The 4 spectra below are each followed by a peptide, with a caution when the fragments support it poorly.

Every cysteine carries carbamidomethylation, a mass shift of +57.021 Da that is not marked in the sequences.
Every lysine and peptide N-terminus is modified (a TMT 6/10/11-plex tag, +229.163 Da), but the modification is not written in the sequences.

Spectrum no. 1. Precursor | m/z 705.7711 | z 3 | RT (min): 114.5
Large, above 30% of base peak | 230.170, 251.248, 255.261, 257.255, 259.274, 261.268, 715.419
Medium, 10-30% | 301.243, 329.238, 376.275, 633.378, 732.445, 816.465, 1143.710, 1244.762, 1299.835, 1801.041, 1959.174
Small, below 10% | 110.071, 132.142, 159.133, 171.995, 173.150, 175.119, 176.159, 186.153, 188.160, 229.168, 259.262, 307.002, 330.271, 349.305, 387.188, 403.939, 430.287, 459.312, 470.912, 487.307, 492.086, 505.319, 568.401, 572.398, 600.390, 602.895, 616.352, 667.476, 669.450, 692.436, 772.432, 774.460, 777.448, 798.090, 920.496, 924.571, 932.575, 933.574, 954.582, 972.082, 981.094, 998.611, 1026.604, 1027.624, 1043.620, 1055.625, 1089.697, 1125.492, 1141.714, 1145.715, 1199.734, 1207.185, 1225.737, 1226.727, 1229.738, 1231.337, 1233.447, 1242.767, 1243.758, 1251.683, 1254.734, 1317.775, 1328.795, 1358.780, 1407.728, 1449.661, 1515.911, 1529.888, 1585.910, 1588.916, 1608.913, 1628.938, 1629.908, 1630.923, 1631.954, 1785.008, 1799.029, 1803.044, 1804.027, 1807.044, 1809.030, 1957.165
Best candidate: VTGLDTPIKVQEK
Probability correct: 99%
Competing matches: none found
Observed mass: 2114.291 Da
What each peak is: 230.170: intact tag, 301.243: a1, 329.238: b1, 376.275: y1, 387.188: int(TGLD), 430.287: b2, 459.312: a3, 487.307: b3, 505.319: y2, 568.401: int(PIK), 572.398: a4, 600.390: b4, 616.352: y3-NH3, 633.378: y3, 669.450: int(TPIK), 692.436: b9++, 715.419: b5, 732.445: y4, 816.465: b6, 924.571: int(PIKVQE), 998.611: a8, 1026.604: b8, 1089.697: y5, 1299.835: y7, 1515.911: y9

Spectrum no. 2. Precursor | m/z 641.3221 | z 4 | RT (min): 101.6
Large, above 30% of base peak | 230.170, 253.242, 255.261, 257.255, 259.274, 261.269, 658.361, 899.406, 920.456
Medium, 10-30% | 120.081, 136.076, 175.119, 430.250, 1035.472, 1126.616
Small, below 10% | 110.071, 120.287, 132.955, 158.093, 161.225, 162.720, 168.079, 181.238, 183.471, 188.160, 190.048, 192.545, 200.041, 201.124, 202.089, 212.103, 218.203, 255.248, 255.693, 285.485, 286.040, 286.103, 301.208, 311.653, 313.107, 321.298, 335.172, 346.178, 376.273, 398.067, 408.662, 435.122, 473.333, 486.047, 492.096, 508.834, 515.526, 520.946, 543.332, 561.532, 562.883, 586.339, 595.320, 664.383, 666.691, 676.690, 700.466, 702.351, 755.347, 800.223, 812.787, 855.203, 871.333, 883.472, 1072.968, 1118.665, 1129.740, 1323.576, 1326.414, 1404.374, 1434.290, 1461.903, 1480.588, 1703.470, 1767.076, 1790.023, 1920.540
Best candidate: AELDFDDRKDGSCGVTYR
Probability correct: 99%
Competing matches: none found
Observed mass: 2561.259 Da
What each peak is: 120.081: Imm-F, 136.076: Imm-Y, 158.093: y1-NH3, 175.119: y1, 230.170: intact tag, 301.208: b1, 430.250: b2, 543.332: b3, 595.320: y5, 658.361: b4, 755.347: y6, 899.406: y8, 920.456: b6

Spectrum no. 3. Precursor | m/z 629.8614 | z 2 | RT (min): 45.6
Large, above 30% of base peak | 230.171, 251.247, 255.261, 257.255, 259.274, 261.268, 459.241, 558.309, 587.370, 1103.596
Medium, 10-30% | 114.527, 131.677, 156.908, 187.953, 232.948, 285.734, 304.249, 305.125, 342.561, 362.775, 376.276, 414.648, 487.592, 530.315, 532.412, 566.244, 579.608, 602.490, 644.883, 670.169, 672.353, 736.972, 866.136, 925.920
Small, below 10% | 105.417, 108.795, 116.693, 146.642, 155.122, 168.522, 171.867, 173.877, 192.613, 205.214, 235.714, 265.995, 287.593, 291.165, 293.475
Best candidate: NDVNPNK
Probability correct: 70%
Competing matches: anything else (30%)
Observed mass: 1257.708 Da
What each peak is: 230.171: intact tag, 376.276: y1, 459.241: b2, 530.315: a3, 558.309: b3, 587.370: y3, 672.353: b4

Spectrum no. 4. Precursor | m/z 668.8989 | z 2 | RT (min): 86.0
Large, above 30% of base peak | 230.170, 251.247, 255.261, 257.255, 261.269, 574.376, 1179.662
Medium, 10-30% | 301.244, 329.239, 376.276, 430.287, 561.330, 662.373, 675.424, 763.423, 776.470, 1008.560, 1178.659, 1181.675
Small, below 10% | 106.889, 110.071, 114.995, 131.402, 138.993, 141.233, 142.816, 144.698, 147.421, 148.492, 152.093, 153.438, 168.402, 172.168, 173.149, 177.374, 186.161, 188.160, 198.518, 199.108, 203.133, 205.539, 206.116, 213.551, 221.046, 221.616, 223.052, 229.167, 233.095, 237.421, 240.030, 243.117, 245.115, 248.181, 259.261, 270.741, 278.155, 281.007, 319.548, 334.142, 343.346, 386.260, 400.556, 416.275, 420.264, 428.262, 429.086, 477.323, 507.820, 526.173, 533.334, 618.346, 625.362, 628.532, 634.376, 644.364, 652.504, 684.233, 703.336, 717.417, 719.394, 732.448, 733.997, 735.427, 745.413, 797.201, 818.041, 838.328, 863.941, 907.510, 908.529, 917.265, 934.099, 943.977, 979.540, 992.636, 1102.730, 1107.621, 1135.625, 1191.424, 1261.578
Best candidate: VTMTTPTK
Probability correct: 99%
Competing matches: none found
Observed mass: 1335.783 Da
What each peak is: 230.170: intact tag, 301.244: a1, 329.239: b1, 334.142: int(TMT), 376.276: y1, 430.287: b2, 477.323: y2, 533.334: a3, 561.330: b3, 574.376: y3, 634.376: a4, 644.364: b4-H2O, 662.373: b4, 675.424: y4, 735.427: a5, 745.413: b5-H2O, 763.423: b5, 776.470: y5, 907.510: y6, 1008.560: y7

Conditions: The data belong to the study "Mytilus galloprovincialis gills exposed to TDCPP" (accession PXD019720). The sample comes from Mytilus galloprovincialis. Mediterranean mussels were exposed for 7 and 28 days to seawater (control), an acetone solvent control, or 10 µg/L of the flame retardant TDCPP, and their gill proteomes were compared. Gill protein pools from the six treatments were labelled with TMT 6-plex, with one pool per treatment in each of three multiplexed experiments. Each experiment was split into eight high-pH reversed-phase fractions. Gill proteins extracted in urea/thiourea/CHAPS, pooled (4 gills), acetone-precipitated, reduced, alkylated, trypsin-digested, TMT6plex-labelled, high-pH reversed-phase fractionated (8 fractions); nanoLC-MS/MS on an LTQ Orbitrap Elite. Enzyme: trypsin. Data were collected on LTQ Orbitrap Elite.